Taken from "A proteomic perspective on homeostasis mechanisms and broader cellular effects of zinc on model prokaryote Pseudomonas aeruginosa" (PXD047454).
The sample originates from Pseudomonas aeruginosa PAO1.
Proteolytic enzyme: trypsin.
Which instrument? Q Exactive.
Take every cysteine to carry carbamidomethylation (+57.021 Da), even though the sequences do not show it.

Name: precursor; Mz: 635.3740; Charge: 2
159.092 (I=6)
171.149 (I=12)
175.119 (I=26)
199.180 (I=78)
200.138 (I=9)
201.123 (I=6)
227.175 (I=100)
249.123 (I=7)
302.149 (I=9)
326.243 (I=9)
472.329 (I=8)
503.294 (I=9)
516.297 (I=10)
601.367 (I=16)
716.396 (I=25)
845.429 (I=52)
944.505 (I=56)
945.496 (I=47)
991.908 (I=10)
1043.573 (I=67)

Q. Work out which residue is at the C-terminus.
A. Arginine, i.e. R.

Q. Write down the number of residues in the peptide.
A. 11 amino acid residues.

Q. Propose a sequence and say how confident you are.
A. LLVVEDEALLR
ID confidence: 99%
Close rivals: n/a

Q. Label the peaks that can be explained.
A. {"b2": 227.175, "a2": 199.180, "y9": 1043.573, "y8": 944.505, "y7": 845.429, "y1": 175.119, "y6": 716.396, "y5": 601.367, "b3": 326.243, "y4": 472.329}